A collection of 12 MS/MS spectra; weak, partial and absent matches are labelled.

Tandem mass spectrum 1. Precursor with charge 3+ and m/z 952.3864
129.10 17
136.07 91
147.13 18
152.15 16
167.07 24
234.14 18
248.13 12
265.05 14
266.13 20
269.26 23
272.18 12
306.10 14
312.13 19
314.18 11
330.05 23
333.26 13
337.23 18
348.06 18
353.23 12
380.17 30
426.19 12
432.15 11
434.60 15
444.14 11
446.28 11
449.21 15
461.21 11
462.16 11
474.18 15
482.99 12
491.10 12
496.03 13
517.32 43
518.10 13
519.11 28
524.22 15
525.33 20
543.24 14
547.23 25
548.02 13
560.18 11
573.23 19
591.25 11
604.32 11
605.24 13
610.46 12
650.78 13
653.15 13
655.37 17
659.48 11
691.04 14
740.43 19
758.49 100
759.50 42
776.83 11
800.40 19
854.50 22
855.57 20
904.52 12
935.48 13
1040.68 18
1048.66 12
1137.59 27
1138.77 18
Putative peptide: GAHAHS[+79.9663]GPTS[+79.9663]AGSSSVPS[+79.9663]PGQPGSPSVSK
Probability: 15%
Alternatives: GAHAHS[+79.9663]GPTSAGSSS[+79.9663]VPS[+79.9663]PGQPGSPSVSK - 15%; GAHAHS[+79.9663]GPT[+79.9663]SAGSSSVPS[+79.9663]PGQPGSPSVSK - 10%; GAHAHSGPTSAGSS[+79.9663]S[+79.9663]VPS[+79.9663]PGQPGSPSVSK - 10%
Too few site-determining ions to place the modification firmly.
Peak identities (best match): 129.10 [b2], 147.13 [y1], 234.14 [y2], 248.13 [b3-H2O], 266.13 [b3], 272.18 [b6-H3PO4 2+], 333.26 [y3], 337.23 [b4], 446.28 [a5], 474.18 [b5], 517.32 [y5], 543.24 [b6-H3PO4], 547.23 [b12-H3PO4 2+], 604.32 [y6], 740.43 [y8-H2O or y16-H3PO4 2+], 758.49 [y8], 759.50 [y8 M+1], 1040.68 [y11 or b21-H2O 2+]

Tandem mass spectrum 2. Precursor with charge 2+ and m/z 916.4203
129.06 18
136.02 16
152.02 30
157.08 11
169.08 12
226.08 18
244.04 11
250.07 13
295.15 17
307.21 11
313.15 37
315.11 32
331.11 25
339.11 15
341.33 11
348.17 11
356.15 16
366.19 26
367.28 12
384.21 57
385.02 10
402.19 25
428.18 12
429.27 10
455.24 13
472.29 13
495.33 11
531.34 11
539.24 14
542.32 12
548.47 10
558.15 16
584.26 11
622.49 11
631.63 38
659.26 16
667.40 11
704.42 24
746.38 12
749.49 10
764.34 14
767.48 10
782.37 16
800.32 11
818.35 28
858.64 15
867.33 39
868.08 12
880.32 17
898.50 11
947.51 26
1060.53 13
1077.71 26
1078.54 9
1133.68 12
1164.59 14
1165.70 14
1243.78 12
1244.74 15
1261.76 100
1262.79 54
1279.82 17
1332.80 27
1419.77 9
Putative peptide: ENSAAPSPGRPQSAS[+79.9663]PAK
Probability: 95%
Alternatives: -
Mods: phosphorylation on S15 | Share of listed intensity explained: 45% | Backbone bonds with an ion: 5 of 17
Peak identities: 129.06 [y1-H2O], 226.08 [b2-H2O], 244.04 [b2], 313.15 [b3-H2O], 315.11 [y3], 331.11 [b3], 384.21 [y4-H3PO4 or b4-H2O], 402.19 [b4], 455.24 [b5-H2O or y5-H3PO4], 542.32 [y6-H3PO4 or a6], 631.63 [y13-H3PO4 2+ or y12 2+], 767.48 [y8-H3PO4], 867.33 [prec-H3PO4 2+], 1060.53 [y10-H2O], 1077.71 [y11-H3PO4], 1164.59 [y12-H3PO4], 1261.76 [y13-H3PO4], 1279.82 [b13], 1332.80 [y14-H3PO4 or b14-H2O], 1419.77 [b15-H3PO4]

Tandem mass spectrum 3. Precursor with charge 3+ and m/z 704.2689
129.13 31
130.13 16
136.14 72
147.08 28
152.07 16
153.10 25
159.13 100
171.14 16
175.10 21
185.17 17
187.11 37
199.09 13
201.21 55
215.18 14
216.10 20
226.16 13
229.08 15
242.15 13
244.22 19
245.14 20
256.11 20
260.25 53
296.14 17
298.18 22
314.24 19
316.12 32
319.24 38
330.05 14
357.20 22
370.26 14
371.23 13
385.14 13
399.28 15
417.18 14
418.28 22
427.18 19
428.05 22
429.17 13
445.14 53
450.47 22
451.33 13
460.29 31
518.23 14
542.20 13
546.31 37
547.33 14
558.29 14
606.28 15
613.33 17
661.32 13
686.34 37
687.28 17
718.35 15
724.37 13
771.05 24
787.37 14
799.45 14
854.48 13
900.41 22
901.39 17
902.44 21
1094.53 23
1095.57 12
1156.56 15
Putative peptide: unidentified

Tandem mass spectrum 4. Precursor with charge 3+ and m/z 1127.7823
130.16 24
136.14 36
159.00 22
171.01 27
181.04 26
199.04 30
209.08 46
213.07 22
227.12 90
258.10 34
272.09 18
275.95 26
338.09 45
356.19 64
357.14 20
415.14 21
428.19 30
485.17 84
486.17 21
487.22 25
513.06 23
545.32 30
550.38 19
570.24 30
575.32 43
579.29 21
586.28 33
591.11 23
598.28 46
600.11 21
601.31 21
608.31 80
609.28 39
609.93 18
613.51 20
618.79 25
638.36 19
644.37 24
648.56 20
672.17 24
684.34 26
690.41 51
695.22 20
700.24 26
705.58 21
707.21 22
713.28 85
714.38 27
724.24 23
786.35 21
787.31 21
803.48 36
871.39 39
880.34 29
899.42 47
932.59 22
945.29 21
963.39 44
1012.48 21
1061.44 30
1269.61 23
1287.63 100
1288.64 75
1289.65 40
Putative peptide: unknown

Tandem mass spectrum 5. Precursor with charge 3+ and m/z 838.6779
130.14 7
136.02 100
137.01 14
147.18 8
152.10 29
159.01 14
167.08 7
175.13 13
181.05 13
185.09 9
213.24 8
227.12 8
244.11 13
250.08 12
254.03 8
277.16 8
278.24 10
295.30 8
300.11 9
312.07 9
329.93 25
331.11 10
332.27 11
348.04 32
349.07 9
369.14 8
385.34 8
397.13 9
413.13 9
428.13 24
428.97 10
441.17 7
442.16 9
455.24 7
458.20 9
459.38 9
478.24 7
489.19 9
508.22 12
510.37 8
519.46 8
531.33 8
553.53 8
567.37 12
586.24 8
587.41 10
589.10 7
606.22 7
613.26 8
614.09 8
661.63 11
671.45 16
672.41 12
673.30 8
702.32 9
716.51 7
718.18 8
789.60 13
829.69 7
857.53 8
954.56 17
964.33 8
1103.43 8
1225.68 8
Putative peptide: ES[+79.9663]PAGT[+79.9663]PNPT[+79.9663]PPSSPSVGGVPWR
Probability: 75%
Alternatives: ESPAGT[+79.9663]PNPT[+79.9663]PPSS[+79.9663]PSVGGVPWR - 10%
Too few site-determining ions to place the modification firmly.
Peak identities (best match): 159.01 [imm. W], 175.13 [y1], 441.17 [y3-NH3], 458.20 [y3], 613.26 [y12 2+], 671.45 [y6], 702.32 [b7-H3PO4], 954.56 [y9], 1225.68 [y12]

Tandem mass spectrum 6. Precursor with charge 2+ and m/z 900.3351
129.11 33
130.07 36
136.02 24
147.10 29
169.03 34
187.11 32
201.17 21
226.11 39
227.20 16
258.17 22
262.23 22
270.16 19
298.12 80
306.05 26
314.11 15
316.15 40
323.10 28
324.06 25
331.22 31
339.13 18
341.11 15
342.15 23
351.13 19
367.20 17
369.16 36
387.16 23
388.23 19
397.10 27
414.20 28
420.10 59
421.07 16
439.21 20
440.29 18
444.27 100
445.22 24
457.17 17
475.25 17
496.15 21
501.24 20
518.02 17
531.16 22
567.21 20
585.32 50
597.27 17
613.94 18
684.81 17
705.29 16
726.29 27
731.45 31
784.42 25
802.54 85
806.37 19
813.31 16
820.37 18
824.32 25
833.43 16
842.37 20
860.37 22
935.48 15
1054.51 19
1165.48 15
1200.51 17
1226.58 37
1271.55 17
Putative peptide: EGEAAGGDHETESTS[+79.9663]DK
Probability: 35%
Alternatives: EGEAAGGDHETES[+79.9663]TSDK - 30%; EGEAAGGDHETEST[+79.9663]SDK - 15%; EGEAAGGDHET[+79.9663]ESTSDK - 15%
Too few site-determining ions to place the modification firmly.
Peak identities (best match): 129.11 [y1-H2O], 147.10 [y1], 169.03 [b2-H2O], 187.11 [b2], 262.23 [y2], 298.12 [b3-H2O], 316.15 [b3], 331.22 [y3-H3PO4], 369.16 [b4-H2O], 387.16 [b4], 806.37 [b9-H2O], 824.32 [b9], 935.48 [b10-H2O], 1054.51 [b11], 1165.48 [b12-H2O]

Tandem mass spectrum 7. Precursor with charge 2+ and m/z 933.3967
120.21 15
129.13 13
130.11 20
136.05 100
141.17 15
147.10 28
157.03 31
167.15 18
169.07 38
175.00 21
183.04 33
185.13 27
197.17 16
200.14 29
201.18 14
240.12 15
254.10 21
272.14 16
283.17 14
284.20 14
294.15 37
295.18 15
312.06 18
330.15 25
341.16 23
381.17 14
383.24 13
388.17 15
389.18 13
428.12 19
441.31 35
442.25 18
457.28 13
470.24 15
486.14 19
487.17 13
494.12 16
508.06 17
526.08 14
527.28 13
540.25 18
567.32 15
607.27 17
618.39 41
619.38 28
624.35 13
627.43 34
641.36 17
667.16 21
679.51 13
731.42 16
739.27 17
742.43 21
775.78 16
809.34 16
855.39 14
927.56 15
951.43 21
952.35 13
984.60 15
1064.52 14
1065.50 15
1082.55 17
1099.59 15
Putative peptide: AQPS[+79.9663]SSEDELDSVFFK
Probability: 40%
Alternatives: AQPSS[+79.9663]SEDELDSVFFK - 30%; AQPSSS[+79.9663]EDELDSVFFK - 25%
Too few site-determining ions to place the modification firmly.
Peak identities (best match): 120.21 [imm. F], 129.13 [y1-H2O], 130.11 [y1-NH3], 147.10 [y1], 183.04 [b2-NH3], 200.14 [b2], 294.15 [y2], 441.31 [y3], 540.25 [b6-H3PO4], 627.43 [y5], 739.27 [a7], 742.43 [y6], 855.39 [y7], 984.60 [y8], 1082.55 [y9-NH3], 1099.59 [y9]

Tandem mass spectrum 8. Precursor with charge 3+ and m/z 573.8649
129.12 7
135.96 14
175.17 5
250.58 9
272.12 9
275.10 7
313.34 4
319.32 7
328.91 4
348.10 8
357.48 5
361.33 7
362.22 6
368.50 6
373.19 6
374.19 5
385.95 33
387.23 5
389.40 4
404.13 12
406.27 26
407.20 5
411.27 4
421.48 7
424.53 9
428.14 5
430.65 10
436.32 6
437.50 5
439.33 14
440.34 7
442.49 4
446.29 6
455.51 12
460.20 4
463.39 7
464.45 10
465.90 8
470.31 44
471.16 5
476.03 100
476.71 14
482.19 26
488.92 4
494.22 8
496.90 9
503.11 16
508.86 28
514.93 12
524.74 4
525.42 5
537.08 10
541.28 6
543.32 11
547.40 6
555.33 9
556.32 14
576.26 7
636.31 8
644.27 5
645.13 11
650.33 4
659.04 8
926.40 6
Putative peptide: HHRS[+79.9663]S[+79.9663]SGS[+79.9663]THSGSR
Probability: 30%
Alternatives: HHRS[+79.9663]SS[+79.9663]GS[+79.9663]THSGSR - 20%; HHRS[+79.9663]S[+79.9663]S[+79.9663]GSTHSGSR - 20%; HHRSS[+79.9663]S[+79.9663]GS[+79.9663]THSGSR - 10%
Too few site-determining ions to place the modification firmly.
Peak identities (best match): 175.17 [y1], 250.58 [b4-H3PO4 2+], 272.12 [y5 2+], 275.10 [b2], 385.95 [y8-H3PO4 2+], 430.65 [y11 3+], 455.51 [b7 2+], 543.32 [y5], 644.27 [y6], 645.13 [y11 2+]

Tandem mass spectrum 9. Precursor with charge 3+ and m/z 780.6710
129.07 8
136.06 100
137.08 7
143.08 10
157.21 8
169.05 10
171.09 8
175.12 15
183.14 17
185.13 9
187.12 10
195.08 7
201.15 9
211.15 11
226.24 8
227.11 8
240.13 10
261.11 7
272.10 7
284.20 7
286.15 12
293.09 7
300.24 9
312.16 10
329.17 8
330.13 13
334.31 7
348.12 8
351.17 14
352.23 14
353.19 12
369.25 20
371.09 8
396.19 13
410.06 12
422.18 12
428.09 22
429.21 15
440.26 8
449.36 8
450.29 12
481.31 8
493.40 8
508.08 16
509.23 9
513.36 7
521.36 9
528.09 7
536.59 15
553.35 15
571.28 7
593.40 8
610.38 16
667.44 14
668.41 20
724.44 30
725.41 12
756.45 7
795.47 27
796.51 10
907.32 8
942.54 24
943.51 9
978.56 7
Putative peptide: IS[+79.9663]PAPSDSS[+79.9663]PGELFAGGPGSPPR
Probability: 60%
Alternatives: ISPAPSDS[+79.9663]S[+79.9663]PGELFAGGPGSPPR - 15%; IS[+79.9663]PAPSDS[+79.9663]SPGELFAGGPGSPPR - 10%; IS[+79.9663]PAPS[+79.9663]DSSPGELFAGGPGSPPR - 5%
Too few site-determining ions to place the modification firmly.
Peak identities (best match): 157.21 [y1-H2O], 175.12 [y1], 183.14 [b2-H3PO4], 185.13 [y3 2+], 272.10 [y2], 334.31 [y7 2+], 351.17 [b4-H3PO4 or y3-H2O], 369.25 [y3], 449.36 [b4], 513.36 [y5], 610.38 [y6], 667.44 [y7], 724.44 [y8], 725.41 [y8 M+1], 795.47 [y9], 796.51 [y9 M+1], 942.54 [y10], 943.51 [y10 M+1]

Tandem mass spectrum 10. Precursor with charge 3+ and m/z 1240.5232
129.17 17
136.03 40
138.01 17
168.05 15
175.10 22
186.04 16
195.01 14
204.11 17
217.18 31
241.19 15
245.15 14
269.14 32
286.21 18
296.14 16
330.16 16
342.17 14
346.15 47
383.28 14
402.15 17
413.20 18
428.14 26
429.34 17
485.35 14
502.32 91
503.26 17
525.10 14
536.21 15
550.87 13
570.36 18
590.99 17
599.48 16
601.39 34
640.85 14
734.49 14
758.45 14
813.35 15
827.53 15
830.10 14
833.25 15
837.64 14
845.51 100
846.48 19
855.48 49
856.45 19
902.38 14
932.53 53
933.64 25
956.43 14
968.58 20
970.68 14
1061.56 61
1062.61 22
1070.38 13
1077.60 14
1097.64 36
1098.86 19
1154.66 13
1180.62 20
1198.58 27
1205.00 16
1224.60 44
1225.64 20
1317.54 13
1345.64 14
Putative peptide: ERPPFIDLETFNAGS[+79.9663]DAGS[+79.9663]DSEYESPFVGVGNR
Probability: 40%
Alternatives: ERPPFIDLETFNAGS[+79.9663]DAGSDS[+79.9663]EYESPFVGVGNR - 35%; ERPPFIDLETFNAGSDAGS[+79.9663]DS[+79.9663]EYESPFVGVGNR - 15%
Too few site-determining ions to place the modification firmly.
Peak identities (best match): 136.03 [imm. Y], 175.10 [y1], 269.14 [b2-NH3], 286.21 [b2], 346.15 [y3], 383.28 [b3], 502.32 [y5], 503.26 [y5 M+1], 601.39 [y6], 827.53 [y8-H2O], 845.51 [y8], 846.48 [y8 M+1], 855.48 [b7], 856.45 [b7 M+1], 932.53 [y9], 933.64 [y9 M+1], 968.58 [b8], 1061.56 [y10], 1062.61 [y10 M+1], 1097.64 [b9], 1180.62 [b10-H2O], 1198.58 [b10], 1224.60 [y11], 1225.64 [y11 M+1], 1345.64 [b11 or b24-H3PO4 2+]

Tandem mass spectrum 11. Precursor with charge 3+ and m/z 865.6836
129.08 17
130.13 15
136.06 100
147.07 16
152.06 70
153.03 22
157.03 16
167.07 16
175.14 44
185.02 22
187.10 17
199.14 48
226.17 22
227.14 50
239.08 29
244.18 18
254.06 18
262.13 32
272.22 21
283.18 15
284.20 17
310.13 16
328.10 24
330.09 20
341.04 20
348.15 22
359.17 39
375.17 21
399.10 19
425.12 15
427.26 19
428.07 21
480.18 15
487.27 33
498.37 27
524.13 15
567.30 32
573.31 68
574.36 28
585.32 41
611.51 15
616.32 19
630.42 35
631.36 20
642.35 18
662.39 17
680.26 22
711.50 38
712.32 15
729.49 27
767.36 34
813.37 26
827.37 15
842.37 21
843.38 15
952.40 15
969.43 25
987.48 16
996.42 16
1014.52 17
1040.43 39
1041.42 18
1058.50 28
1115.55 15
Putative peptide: HTGMASIDSSAPETTS[+79.9663]DSS[+79.9663]PTLSR
Probability: 30%
Alternatives: HTGMASIDSSAPETT[+79.9663]SDSS[+79.9663]PTLSR - 25%; HTGMASIDSSAPET[+79.9663]TSDSS[+79.9663]PTLSR - 20%; HTGMASIDSSAPETTS[+79.9663]DS[+79.9663]SPTLSR - 5%
Too few site-determining ions to place the modification firmly.
Peak identities (best match): 175.14 [y1], 239.08 [b2], 244.18 [y2-H2O], 262.13 [y2], 375.17 [y3], 427.26 [b4], 480.18 [b5-H2O], 498.37 [b5], 567.30 [b6-H2O], 573.31 [y5], 574.36 [y5 M+1], 585.32 [b6], 642.35 [y6-H3PO4], 680.26 [b7-H2O], 729.49 [y7-H3PO4], 813.37 [b8], 827.37 [y7], 969.43 [b10-H2O], 987.48 [b10], 1040.43 [b11-H2O or y19-H2O 2+], 1058.50 [b11]

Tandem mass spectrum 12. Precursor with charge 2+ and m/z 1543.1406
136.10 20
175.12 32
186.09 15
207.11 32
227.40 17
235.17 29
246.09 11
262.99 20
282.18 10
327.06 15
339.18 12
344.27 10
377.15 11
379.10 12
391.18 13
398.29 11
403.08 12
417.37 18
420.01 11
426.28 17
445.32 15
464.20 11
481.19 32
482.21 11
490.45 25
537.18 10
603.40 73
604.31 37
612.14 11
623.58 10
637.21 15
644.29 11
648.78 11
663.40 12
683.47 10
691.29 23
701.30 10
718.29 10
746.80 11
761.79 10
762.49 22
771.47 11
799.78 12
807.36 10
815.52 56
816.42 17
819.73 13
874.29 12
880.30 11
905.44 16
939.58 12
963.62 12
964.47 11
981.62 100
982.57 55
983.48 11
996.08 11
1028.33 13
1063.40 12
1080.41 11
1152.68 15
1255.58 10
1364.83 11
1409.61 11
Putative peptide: unidentified

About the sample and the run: The origin of the sample is Mus musculus. Acquired on Orbitrap Fusion Lumos. Fragments were measured at unit resolution, so match them within 0.5 m/z.